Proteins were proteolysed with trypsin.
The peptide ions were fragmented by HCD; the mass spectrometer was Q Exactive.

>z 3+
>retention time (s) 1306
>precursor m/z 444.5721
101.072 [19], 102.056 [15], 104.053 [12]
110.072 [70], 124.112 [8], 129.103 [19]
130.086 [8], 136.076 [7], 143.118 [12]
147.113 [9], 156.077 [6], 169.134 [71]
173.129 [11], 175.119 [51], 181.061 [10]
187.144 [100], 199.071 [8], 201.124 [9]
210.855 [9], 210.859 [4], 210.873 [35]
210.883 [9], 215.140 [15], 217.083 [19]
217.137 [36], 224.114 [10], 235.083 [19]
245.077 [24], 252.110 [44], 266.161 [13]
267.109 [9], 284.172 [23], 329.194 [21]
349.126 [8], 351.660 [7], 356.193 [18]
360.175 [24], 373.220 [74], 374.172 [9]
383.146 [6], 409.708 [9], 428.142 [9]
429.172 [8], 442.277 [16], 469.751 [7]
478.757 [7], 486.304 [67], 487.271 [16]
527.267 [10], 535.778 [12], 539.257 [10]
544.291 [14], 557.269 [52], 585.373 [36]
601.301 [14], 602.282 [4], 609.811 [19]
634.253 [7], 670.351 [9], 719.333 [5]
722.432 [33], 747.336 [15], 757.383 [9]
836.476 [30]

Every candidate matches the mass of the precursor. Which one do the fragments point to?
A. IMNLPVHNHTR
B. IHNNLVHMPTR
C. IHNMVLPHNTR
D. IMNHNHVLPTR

D, sequence IMNHNHVLPTR. Number of matched b and y ions: 5 for A, 3 for B, 4 for C and 11 for D.

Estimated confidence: 99%
Marked peaks: 104.053 -> imm(M), 110.072 -> imm(H), 175.119 -> y(1), 217.137 -> a(2), 224.114 -> internal NH-28, 252.110 -> internal NH, 356.193 -> y(3)-17, 373.220 -> y(3), 374.172 -> b(6)^2, 478.757 -> y(8)-17^2, 486.304 -> y(4), 487.271 -> y(8)^2, 535.778 -> y(9)-17^2, 544.291 -> y(9)^2, 585.373 -> y(5), 601.301 -> y(10)-17^2, 609.811 -> y(10)^2, 722.432 -> y(6), 747.336 -> b(6), 836.476 -> y(7)